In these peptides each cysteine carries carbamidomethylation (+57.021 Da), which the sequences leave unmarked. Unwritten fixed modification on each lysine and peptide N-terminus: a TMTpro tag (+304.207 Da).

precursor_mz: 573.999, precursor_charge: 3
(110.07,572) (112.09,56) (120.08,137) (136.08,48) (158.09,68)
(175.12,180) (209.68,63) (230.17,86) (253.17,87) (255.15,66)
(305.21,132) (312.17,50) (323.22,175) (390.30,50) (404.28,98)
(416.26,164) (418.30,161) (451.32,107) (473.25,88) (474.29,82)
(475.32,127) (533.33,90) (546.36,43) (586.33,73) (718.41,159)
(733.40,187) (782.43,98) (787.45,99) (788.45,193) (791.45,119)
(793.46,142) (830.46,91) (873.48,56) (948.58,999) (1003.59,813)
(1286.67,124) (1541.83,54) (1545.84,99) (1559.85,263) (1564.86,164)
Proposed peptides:
  IANDIRFLGSGPR, probability 99%
Modified residues: only the fixed ones
Elemental formula: C70[13C]7H127N21[15N]2O21
Calculated monoisotopic mass: 1718.9752 Da
Cleavages seen: 6 of 12
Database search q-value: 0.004
Protein: Fumarate hydratase, mitochondrial (FH, P07954)
Residues: 338-350
Order not shown by the fragments: A2-D4, I5-R6, G9-P12
Peak identities:
(110.07,572) [none] (112.09,56) [imm(R-17)] (120.08,137) [imm(F)] (136.08,48) [none] (158.09,68) [y1-17]
(175.12,180) [y1] (209.68,63) [none] (230.17,86) [none] (253.17,87) [none] (255.15,66) [y2-17]
(305.21,132) [intact tag] (312.17,50) [y3-17] (323.22,175) [none] (390.30,50) [a1] (404.28,98) [none]
(416.26,164) [none] (418.30,161) [b1] (451.32,107) [none] (473.25,88) [y5] (474.29,82) [none]
(475.32,127) [none] (533.33,90) [none] (546.36,43) [none] (586.33,73) [y6] (718.41,159) [b4]
(733.40,187) [y7] (782.43,98) [none] (787.45,99) [none] (788.45,193) [none] (791.45,119) [none]
(793.46,142) [none] (830.46,91) [none] (873.48,56) [none] (948.58,999) [none] (1003.59,813) [none]
(1286.67,124) [none] (1541.83,54) [none] (1545.84,99) [none] (1559.85,263) [none] (1564.86,164) [none]

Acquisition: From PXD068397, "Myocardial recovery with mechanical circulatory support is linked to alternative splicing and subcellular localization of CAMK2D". The sample under study is from Homo sapiens. The digesting enzyme was trypsin. These spectra were measured on Q Exactive HF-X. Processing: isotope clusters collapsed and converted to charge 1; other peaks left as measured.